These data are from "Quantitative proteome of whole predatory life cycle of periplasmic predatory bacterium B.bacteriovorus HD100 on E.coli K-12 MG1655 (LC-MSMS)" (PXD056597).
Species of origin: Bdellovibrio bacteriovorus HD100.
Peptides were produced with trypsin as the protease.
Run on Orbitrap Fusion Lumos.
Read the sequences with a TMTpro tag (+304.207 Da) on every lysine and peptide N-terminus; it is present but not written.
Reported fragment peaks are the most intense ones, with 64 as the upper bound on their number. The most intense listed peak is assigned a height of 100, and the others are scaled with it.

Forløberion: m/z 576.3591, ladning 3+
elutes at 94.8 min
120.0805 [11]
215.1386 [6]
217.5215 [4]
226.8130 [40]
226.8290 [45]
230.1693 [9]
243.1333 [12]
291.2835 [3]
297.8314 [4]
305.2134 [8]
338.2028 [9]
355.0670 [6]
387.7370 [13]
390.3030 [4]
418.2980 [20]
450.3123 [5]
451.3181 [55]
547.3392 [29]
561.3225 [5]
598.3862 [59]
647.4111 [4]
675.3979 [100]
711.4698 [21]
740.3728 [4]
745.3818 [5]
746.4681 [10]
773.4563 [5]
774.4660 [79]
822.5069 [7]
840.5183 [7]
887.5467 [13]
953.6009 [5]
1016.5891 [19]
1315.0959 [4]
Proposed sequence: LEQVLELFK
Reliability: 90%
Could also be: LEQVLEIFK (5%)
I/L variants: identical fragment masses.
Modified residues: only the fixed ones; Calculated monoisotopic mass: 1726.0526 Da; Precursor error: +1.7 ppm; Cleavages seen: 8 of 8; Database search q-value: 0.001; Organism: Bdellovibrio bacteriovorus
Peak assignments for the leading candidate: 451.3181 (y(1)); 598.3862 (y(2)); 711.4698 (y(3)); 840.5183 (y(4)); 953.6009 (y(5)); 418.2980 (b(1)); 547.3392 (b(2)); 675.3979 (b(3)); 774.4660 (b(4)); 887.5467 (b(5)); 1016.5891 (b(6)); 822.5069 (y(4)-H2O); 390.3030 (a(1)); 746.4681 (a(4)); 215.1386 (internal LE-CO); 243.1333 (internal LE); 120.0805 (imm(F)); 305.2134 (tag ion)